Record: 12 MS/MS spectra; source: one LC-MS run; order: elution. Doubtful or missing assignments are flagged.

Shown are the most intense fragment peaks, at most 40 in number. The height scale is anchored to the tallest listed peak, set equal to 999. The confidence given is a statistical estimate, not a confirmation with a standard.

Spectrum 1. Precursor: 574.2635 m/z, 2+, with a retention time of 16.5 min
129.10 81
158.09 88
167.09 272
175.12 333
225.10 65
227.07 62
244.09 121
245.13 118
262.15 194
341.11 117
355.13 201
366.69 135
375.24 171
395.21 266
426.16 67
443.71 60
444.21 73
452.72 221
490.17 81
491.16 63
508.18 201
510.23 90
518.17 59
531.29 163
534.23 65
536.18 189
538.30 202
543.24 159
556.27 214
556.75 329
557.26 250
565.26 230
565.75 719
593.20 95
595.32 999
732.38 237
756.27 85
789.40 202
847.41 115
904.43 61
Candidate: QDDH[+57.0215]GYISR
Confidence in the match: 70%
Neutral mass: 1146.512 Da
Matched peaks:
129.10 81 unknown
158.09 88 y1-NH3
167.09 272 unknown
175.12 333 y1
225.10 65 unknown
227.07 62 b2-NH3
244.09 121 b2
245.13 118 y2-NH3
262.15 194 y2
341.11 117 b3-H2O
355.13 201 unknown
366.69 135 unknown
375.24 171 y3
395.21 266 y6++
426.16 67 unknown
443.71 60 y7-H2O++
444.21 73 y7-NH3++
452.72 221 y7++
490.17 81 unknown
491.16 63 unknown
508.18 201 unknown
510.23 90 y8++
518.17 59 unknown
531.29 163 unknown
534.23 65 unknown
536.18 189 b4-NH3
538.30 202 y4
543.24 159 unknown
556.27 214 unknown
556.75 329 unknown
557.26 250 unknown
565.26 230 precursor-H2O++
565.75 719 precursor-NH3++
593.20 95 b5-NH3
595.32 999 y5
732.38 237 unknown
756.27 85 b6-NH3
789.40 202 y6
847.41 115 unknown
904.43 61 y7

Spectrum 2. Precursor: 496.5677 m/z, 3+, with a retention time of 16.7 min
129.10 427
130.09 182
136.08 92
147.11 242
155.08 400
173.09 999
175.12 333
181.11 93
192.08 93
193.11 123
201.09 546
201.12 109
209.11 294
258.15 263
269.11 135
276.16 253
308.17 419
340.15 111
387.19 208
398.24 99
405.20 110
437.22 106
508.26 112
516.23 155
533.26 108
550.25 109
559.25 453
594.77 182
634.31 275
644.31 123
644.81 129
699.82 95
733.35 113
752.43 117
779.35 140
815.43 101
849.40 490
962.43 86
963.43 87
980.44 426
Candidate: AEVAHMSQTQEEK
Confidence in the match: 99%
Molecular formula: C60H98N18O24S
Calculated mass: 1486.6722 Da
Backbone bonds with an ion: 10 of 12
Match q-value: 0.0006
Neutral mass: 1486.681 Da
Specificity: one end was not made by the enzyme
Order not fixed by the main ion series: A1-E2, S7-Q8
Matched peaks:
129.10 427 y1-H2O
130.09 182 y1-NH3
136.08 92 unknown
147.11 242 y1
155.08 400 unknown
173.09 999 a2
175.12 333 unknown
181.11 93 AH-CO internal
192.08 93 unknown
193.11 123 unknown
201.09 546 b2
201.12 109 unknown
209.11 294 AH internal
258.15 263 y2-H2O
269.11 135 HM internal
276.16 253 y2
308.17 419 VAH internal
340.15 111 AHM internal
387.19 208 y3-H2O
398.24 99 unknown
405.20 110 y3
437.22 106 EVAH internal
508.26 112 b5
516.23 155 y4-NH3
533.26 108 y4
550.25 109 y9-H2O++
559.25 453 y9++
594.77 182 y10++
634.31 275 y5
644.31 123 y11++
644.81 129 y11++ 13C
699.82 95 y12-H2O++
733.35 113 unknown
752.43 117 unknown
779.35 140 unknown
815.43 101 unknown
849.40 490 y7
962.43 86 y8-H2O
963.43 87 y8-H2O 13C
980.44 426 y8

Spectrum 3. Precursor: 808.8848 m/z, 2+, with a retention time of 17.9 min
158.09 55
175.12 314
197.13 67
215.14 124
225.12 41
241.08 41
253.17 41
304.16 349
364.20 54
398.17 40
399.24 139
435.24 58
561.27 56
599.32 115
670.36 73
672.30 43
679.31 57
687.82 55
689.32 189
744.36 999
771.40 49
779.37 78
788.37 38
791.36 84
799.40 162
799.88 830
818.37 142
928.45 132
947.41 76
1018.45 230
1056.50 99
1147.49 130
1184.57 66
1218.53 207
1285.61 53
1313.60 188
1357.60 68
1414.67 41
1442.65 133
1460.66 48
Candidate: EIRAEAEQ[+0.9840]QQQ[+0.9840]ER
Confidence in the match: 95%
Molecular formula: C64H105N21O28
Calculated mass: 1615.7438 Da
Backbone bonds with an ion: 12 of 12
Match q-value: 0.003
Neutral mass: 1615.755 Da
Order not fixed by the main ion series: none
Matched peaks:
158.09 55 y1-NH3
175.12 314 y1
197.13 67 unknown
215.14 124 a2
225.12 41 b2-H2O
241.08 41 unknown
253.17 41 unknown
304.16 349 y2
364.20 54 unknown
398.17 40 unknown
399.24 139 b3
435.24 58 unknown
561.27 56 y4
599.32 115 b5
670.36 73 b6
672.30 43 y5-NH3
679.31 57 y11-NH3++
687.82 55 y11++
689.32 189 y5
744.36 999 y12++
771.40 49 unknown
779.37 78 unknown
788.37 38 unknown
791.36 84 unknown
799.40 162 b7
799.88 830 precursor-H2O++
818.37 142 y6
928.45 132 b8
947.41 76 y7
1018.45 230 y8
1056.50 99 b9
1147.49 130 y9
1184.57 66 b10
1218.53 207 y10
1285.61 53 a11
1313.60 188 b11
1357.60 68 y11-NH3
1414.67 41 unknown
1442.65 133 b12
1460.66 48 unknown

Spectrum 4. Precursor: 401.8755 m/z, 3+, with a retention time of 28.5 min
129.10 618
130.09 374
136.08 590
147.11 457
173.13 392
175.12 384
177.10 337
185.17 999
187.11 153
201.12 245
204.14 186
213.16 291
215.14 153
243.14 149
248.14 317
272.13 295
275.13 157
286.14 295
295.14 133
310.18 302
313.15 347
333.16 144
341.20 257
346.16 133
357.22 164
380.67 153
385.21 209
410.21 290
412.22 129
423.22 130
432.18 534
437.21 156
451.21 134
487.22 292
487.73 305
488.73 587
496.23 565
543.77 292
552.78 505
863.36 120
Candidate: none found
Neutral mass: 1202.605 Da

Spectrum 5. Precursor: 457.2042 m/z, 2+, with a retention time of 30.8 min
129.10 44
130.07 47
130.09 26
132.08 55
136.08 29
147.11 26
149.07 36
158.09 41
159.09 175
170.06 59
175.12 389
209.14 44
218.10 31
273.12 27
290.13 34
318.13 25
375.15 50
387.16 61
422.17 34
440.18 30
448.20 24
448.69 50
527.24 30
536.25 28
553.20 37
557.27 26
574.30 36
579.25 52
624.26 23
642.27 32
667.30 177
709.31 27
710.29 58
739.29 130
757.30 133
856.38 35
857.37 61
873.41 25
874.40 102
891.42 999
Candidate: WMGLNDR, carrying a sodium ion in place of a proton (+21.982 Da) at an undetermined site
Confidence in the match: 85%
Neutral mass: 912.394 Da
Matched peaks:
129.10 44 unknown
130.07 47 unknown
130.09 26 unknown
132.08 55 unknown
136.08 29 unknown
147.11 26 unknown
149.07 36 unknown
158.09 41 y1-NH3
159.09 175 Imm-W
170.06 59 unknown
175.12 389 y1
209.14 44 unknown
218.10 31 unknown
273.12 27 unknown
290.13 34 a2
318.13 25 b2
375.15 50 b3
387.16 61 unknown
422.17 34 unknown
440.18 30 unknown
448.20 24 precursor-H2O++
448.69 50 precursor-NH3++
527.24 30 unknown
536.25 28 unknown
553.20 37 unknown
557.27 26 unknown
574.30 36 unknown
579.25 52 y5-NH3
624.26 23 unknown
642.27 32 unknown
667.30 177 unknown
709.31 27 y6-H2O
710.29 58 y6-NH3
739.29 130 b6
757.30 133 unknown
856.38 35 unknown
857.37 61 unknown
873.41 25 unknown
874.40 102 unknown
891.42 999 unknown

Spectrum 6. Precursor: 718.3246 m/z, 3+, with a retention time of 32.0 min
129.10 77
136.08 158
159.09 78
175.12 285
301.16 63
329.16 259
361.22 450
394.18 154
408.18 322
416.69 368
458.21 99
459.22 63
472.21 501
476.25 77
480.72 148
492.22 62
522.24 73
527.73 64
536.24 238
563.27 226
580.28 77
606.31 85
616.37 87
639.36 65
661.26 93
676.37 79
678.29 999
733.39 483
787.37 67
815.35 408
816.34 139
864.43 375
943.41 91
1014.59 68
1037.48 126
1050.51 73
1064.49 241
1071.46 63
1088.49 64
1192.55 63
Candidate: RGDYADHQQW[+31.9898]MGLSDSVR
Confidence in the match: 90%
Molecular formula: C89H133N29O32S
Calculated mass: 2151.9392 Da
Backbone bonds with an ion: 12 of 17
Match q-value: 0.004
Neutral mass: 2151.952 Da
Order not fixed by the main ion series: R1-D3, A5-D6, L13-S14, S16-V17
Matched peaks:
129.10 77 unknown
136.08 158 Imm-Y
159.09 78 Imm-W
175.12 285 y1
301.16 63 a3
329.16 259 b3
361.22 450 y3
394.18 154 unknown
408.18 322 b7++
416.69 368 unknown
458.21 99 unknown
459.22 63 y4-NH3
472.21 501 b8++
476.25 77 y4
480.72 148 unknown
492.22 62 b4
522.24 73 unknown
527.73 64 b9-NH3++
536.24 238 b9++
563.27 226 unknown
580.28 77 unknown
606.31 85 unknown
616.37 87 unknown
639.36 65 unknown
661.26 93 b6-NH3
676.37 79 y6
678.29 999 b6
733.39 483 y7
787.37 67 unknown
815.35 408 b7
816.34 139 unknown
864.43 375 y8
943.41 91 b8
1014.59 68 unknown
1037.48 126 unknown
1050.51 73 unknown
1064.49 241 y9-H2O
1071.46 63 b9
1088.49 64 unknown
1192.55 63 y10-H2O

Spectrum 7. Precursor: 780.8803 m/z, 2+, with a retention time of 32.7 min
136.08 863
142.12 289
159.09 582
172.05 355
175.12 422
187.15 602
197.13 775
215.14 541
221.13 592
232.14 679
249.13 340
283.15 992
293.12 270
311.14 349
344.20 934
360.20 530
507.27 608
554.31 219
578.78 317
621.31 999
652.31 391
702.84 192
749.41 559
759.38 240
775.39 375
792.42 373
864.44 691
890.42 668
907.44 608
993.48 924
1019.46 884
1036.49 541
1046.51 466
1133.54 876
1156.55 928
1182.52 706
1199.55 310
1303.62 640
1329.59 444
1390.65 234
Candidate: no confident match
Neutral mass: 1559.746 Da

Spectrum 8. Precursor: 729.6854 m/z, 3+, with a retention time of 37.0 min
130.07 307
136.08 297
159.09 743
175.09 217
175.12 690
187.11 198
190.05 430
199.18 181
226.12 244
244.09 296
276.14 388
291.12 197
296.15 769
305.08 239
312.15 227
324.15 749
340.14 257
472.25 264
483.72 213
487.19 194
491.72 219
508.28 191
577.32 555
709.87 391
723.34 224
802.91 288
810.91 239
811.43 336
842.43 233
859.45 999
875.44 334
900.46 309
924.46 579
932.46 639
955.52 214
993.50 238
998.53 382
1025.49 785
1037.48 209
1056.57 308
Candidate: HWNEW[+15.9949]GAFQPQMQSLRR
Confidence in the match: 35%
Neutral mass: 2186.034 Da
Matched peaks:
130.07 307 unknown
136.08 297 unknown
159.09 743 Imm-W
175.09 217 unknown
175.12 690 y1
187.11 198 unknown
190.05 430 unknown
199.18 181 unknown
226.12 244 QP internal
244.09 296 NE internal
276.14 388 FQ internal
291.12 197 unknown
296.15 769 a2
305.08 239 unknown
312.15 227 unknown
324.15 749 b2
340.14 257 unknown
472.25 264 unknown
483.72 213 unknown
487.19 194 unknown
491.72 219 unknown
508.28 191 y8++
577.32 555 unknown
709.87 391 y12++
723.34 224 unknown
802.91 288 unknown
810.91 239 y13++
811.43 336 unknown
842.43 233 unknown
859.45 999 unknown
875.44 334 y14++
900.46 309 unknown
924.46 579 unknown
932.46 639 y15++
955.52 214 unknown
993.50 238 unknown
998.53 382 y8-NH3
1025.49 785 y16++
1037.48 209 unknown
1056.57 308 unknown

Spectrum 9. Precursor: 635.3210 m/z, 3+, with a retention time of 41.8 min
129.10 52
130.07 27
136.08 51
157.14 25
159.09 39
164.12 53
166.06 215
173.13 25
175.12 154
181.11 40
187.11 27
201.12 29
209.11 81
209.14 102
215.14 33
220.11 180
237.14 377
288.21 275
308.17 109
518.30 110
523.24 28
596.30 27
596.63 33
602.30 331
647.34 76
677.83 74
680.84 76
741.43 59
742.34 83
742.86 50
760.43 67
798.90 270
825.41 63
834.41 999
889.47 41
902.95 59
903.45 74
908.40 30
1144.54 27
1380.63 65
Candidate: VHALEQVSQELETQLR with an aluminium ion in place of three protons (+23.958 Da) (unlocalised)
Confidence in the match: 40%
Neutral mass: 1902.941 Da
Matched peaks:
129.10 52 unknown
130.07 27 unknown
136.08 51 unknown
157.14 25 unknown
159.09 39 unknown
164.12 53 unknown
166.06 215 unknown
173.13 25 unknown
175.12 154 y1
181.11 40 HA-CO internal
187.11 27 VS internal
201.12 29 unknown
209.11 81 HA internal
209.14 102 a2
215.14 33 unknown
220.11 180 unknown
237.14 377 b2
288.21 275 y2
308.17 109 b3
518.30 110 unknown
523.24 28 unknown
596.30 27 unknown
596.63 33 unknown
602.30 331 y15+++
647.34 76 unknown
677.83 74 y11++
680.84 76 unknown
741.43 59 y6-H2O
742.34 83 unknown
742.86 50 unknown
760.43 67 unknown
798.90 270 y13++
825.41 63 y14-H2O++
834.41 999 y14++
889.47 41 unknown
902.95 59 y15++
903.45 74 y15++ 13C
908.40 30 unknown
1144.54 27 unknown
1380.63 65 unknown

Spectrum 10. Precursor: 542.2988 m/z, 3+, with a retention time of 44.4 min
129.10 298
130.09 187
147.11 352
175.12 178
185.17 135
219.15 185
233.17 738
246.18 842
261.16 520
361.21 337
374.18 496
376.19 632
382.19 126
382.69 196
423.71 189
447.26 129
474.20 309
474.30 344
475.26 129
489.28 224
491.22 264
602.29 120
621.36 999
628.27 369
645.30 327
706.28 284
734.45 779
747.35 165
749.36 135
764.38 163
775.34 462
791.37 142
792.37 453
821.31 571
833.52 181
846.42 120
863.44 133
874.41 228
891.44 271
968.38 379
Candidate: SDRDK[+43.0058]FVIFLDVK
Confidence in the match: 90%
Molecular formula: C74H117N19O22
Calculated mass: 1623.8621 Da
Backbone bonds with an ion: 9 of 12
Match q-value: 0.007
Neutral mass: 1623.875 Da
Order not fixed by the main ion series: S1-D4
Matched peaks:
129.10 298 y1-H2O
130.09 187 y1-NH3
147.11 352 y1
175.12 178 unknown
185.17 135 unknown
219.15 185 unknown
233.17 738 IF-CO internal
246.18 842 y2
261.16 520 IF internal
361.21 337 y3
374.18 496 unknown
376.19 632 FLD internal
382.19 126 unknown
382.69 196 unknown
423.71 189 unknown
447.26 129 unknown
474.20 309 b4
474.30 344 y4
475.26 129 FLDV internal
489.28 224 IFLD internal
491.22 264 unknown
602.29 120 unknown
621.36 999 y5
628.27 369 b5-NH3
645.30 327 b5
706.28 284 unknown
734.45 779 y6
747.35 165 unknown
749.36 135 unknown
764.38 163 unknown
775.34 462 b6-NH3
791.37 142 unknown
792.37 453 b6
821.31 571 unknown
833.52 181 y7
846.42 120 unknown
863.44 133 a7
874.41 228 b7-NH3
891.44 271 b7
968.38 379 unknown

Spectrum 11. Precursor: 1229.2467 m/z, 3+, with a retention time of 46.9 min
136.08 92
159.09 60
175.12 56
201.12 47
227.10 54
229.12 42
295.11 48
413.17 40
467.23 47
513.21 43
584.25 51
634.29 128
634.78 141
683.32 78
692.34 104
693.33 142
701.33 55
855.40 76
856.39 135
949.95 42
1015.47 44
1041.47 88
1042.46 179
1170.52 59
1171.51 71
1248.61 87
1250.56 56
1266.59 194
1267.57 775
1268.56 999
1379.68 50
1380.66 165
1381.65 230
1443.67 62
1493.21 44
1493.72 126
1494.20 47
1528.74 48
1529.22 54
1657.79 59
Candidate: VEGGTWAVYERPN[+0.9840]FAGYMYILPQGEYPEYQ[+0.9840]R
Confidence in the match: 85%
Molecular formula: C171H237N39O51S
Calculated mass: 3684.6871 Da
Backbone bonds with an ion: 14 of 30
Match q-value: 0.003
Neutral mass: 3684.718 Da
Order not fixed by the main ion series: V1-E2, G3-A7, Y9-R11, P12-Y17, Y19-I20, G24-E25, P27-E28, Y29-Q30
Matched peaks:
136.08 92 Imm-Y
159.09 60 Imm-W
175.12 56 y1
201.12 47 a2
227.10 54 PE internal
229.12 42 b2
295.11 48 YM internal
413.17 40 unknown
467.23 47 y3
513.21 43 unknown
584.25 51 unknown
634.29 128 y10++
634.78 141 y10++ 13C
683.32 78 b7-H2O
692.34 104 unknown
693.33 142 y5
701.33 55 b7
855.40 76 unknown
856.39 135 y6
949.95 42 b17++
1015.47 44 b18++
1041.47 88 unknown
1042.46 179 y8
1170.52 59 y9
1171.51 71 unknown
1248.61 87 b11
1250.56 56 unknown
1266.59 194 unknown
1267.57 775 y10
1268.56 999 unknown
1379.68 50 unknown
1380.66 165 y11
1381.65 230 unknown
1443.67 62 y23++
1493.21 44 y24++
1493.72 126 unknown
1494.20 47 unknown
1528.74 48 unknown
1529.22 54 unknown
1657.79 59 unknown

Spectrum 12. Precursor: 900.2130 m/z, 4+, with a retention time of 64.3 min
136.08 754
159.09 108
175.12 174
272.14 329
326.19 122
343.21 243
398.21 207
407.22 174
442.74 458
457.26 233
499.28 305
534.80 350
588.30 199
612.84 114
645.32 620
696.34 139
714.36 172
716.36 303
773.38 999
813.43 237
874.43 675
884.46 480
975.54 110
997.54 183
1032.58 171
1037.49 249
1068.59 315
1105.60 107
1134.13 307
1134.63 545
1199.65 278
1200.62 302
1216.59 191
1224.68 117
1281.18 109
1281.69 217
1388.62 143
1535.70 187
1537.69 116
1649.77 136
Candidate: RN[+0.9840]GQLGSVALAVGFSLALGHLFGMYYTGAGMNPAR
Confidence in the match: 98%
Molecular formula: C161H249N45O45S2
Calculated mass: 3596.8021 Da
Backbone bonds with an ion: 20 of 34
Neutral mass: 3596.823 Da
Order not fixed by the main ion series: R1-N2, G3-S7, V12-G13, F14-H20, M31-N32, P33-A34
Matched peaks:
136.08 754 Imm-Y
159.09 108 unknown
175.12 174 y1
272.14 329 b2
326.19 122 y3-NH3
343.21 243 y3
398.21 207 b8-H2O++
407.22 174 b8++
442.74 458 b9++
457.26 233 unknown
499.28 305 b10++
534.80 350 b11++
588.30 199 y5
612.84 114 b13++
645.32 620 y6
696.34 139 b7-H2O
714.36 172 b7
716.36 303 y7
773.38 999 y8
813.43 237 b8
874.43 675 y9
884.46 480 b9
975.54 110 b20++
997.54 183 b10
1032.58 171 unknown
1037.49 249 y10
1068.59 315 b11
1105.60 107 b22++
1134.13 307 b23++
1134.63 545 b23++ 13C
1199.65 278 b24++
1200.62 302 unknown
1216.59 191 unknown
1224.68 117 b13
1281.18 109 b25++
1281.69 217 b25++ 13C
1388.62 143 y13
1535.70 187 y14
1537.69 116 unknown
1649.77 136 unknown

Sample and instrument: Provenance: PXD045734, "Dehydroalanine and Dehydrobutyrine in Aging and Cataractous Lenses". The sample comes from Homo sapiens. Conditions of this sample: material: lens fiber cells; extract: urea-insoluble fraction. Digestion: trypsin. Spectra were acquired by HCD fragmentation; the instrument was Q Exactive.